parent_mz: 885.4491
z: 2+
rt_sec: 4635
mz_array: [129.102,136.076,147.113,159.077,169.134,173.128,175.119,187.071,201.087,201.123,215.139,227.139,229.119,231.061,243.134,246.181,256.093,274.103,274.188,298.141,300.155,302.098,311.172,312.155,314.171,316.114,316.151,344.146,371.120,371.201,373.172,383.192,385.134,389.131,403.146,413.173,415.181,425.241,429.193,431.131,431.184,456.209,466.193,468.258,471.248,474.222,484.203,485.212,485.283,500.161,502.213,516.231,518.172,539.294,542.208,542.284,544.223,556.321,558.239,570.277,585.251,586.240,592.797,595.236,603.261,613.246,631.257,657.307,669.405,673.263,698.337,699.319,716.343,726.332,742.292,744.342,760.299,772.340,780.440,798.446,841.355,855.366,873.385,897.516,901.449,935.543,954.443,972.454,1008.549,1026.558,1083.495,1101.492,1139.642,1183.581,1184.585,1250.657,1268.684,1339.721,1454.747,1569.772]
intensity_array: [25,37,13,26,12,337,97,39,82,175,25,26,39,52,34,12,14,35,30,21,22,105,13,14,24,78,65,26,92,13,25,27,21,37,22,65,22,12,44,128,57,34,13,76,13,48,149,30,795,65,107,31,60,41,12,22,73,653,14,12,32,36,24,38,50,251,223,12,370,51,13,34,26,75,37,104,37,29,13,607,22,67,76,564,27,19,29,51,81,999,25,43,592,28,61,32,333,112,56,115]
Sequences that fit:
- SIDDAEIEVEIAPNVR (confidence 0.99)
Mods: none
Formula: C75H124N20O29
Explained intensity: 83%
Backbone bonds with an ion: 13 of 15
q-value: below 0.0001
Protein match: Sec translocon accessory complex subunit YajC (yajC, A0ABX6ELU8)
Protein positions: 59-74
Peaks accounted for: y9 at 1026.558 | y4 at 485.283 | y5 at 556.321 | y7 at 798.446 | y10 at 1139.642 | y8 at 897.516 | y6 at 669.405 | a2 at 173.128 | y11 at 1268.684 | b6-H2O at 613.246 | b6 at 631.257 | b2 at 201.123 | b5-H2O at 484.203 | y14 at 1569.772 | y12 at 1339.721 | b5 at 502.213 | internal DDA at 302.098 | b7 at 744.342 | y1 at 175.119 | internal AE at 201.087 | y9-H2O at 1008.549 | internal DAE at 316.114 | b8 at 873.385 | y4-NH3 at 468.258 | b7-H2O at 726.332 | b8-H2O at 855.366 | b3 at 316.151 | y13 at 1454.747 | internal DD at 231.061 | b9 at 972.454 | a6 at 603.261 | a5 at 474.222 | b10 at 1101.492 | y5-NH3 at 539.294 | internal ID at 229.119 | internal DA at 187.071 | internal EI at 243.134 | y2 at 274.188 | b9-H2O at 954.443 | internal DA-CO at 159.077 | internal IDD at 344.146 | a7 at 716.343 | b10-H2O at 1083.495 | internal EI-CO at 215.139 | internal AEI at 314.171 | internal IDDA at 415.181 | b3-H2O at 298.141 | y7-H2O at 780.440 | y3-NH3 at 371.201 | internal EIEV at 471.248 | internal PNV at 311.172

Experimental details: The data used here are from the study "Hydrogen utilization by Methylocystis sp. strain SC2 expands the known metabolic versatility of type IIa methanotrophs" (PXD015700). The sample originates from Methylocystis hydrogenophila. Protein digestion was performed with trypsin. Acquisition was done on Q Exactive.